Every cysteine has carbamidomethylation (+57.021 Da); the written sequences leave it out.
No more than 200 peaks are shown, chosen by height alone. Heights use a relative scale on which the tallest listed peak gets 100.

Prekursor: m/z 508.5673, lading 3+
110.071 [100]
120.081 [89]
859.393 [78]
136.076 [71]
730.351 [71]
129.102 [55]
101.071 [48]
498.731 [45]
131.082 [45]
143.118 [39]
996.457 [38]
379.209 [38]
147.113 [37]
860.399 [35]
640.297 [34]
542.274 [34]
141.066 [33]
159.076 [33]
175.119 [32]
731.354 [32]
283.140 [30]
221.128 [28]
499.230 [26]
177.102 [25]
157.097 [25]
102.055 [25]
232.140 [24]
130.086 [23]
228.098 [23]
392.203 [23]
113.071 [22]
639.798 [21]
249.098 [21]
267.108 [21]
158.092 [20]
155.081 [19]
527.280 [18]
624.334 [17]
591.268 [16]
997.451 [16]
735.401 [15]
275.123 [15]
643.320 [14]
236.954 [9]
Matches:
1. ASSPGQHESTYFGR, 0.99
Modified residues: none; Calculated monoisotopic mass: 1522.6801 Da; Precursor error: +0.0 ppm; Share of listed intensity explained: 73%; Cleavages seen: 11 of 13; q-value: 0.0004; From protein: Inter-alpha-trypsin inhibitor heavy chain H1 (Itih1, Q61702); Protein positions: 715-728; Protein's organism: Mus musculus; Measured neutral mass: 1522.680 Da; Order not shown by the fragments: A1-S2, G5-Q6
Fragment assignments:
| m/z | ion |
|---|---|
| 101.071 | imm(Q) |
| 102.055 | imm(E) |
| 110.071 | imm(H) |
| 120.081 | imm(F) |
| 131.082 | a2 |
| 136.076 | imm(Y) |
| 141.066 | b2-H2O |
| 155.081 | internal-PG |
| 158.092 | y1-NH3 |
| 159.076 | b2 |
| 175.119 | y1 |
| 228.098 | b3-H2O |
| 232.140 | y2 |
| 249.098 | internal-HE-H2O |
| 267.108 | internal-HE |
| 283.140 | internal-PGQ |
| 379.209 | y3 |
| 498.731 | y8 2+ |
| 499.230 | y8 2+ isotope |
| 542.274 | y4 |
| 591.268 | y10 2+ |
| 639.798 | y11 2+ |
| 643.320 | y5 |
| 730.351 | y6 |
| 731.354 | y6 isotope |
| 859.393 | y7 |
| 860.399 | y7 isotope |
| 996.457 | y8 |

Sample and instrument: Sample species: Mus musculus. The peptides result from digestion with trypsin. Instrument of acquisition: Q Exactive.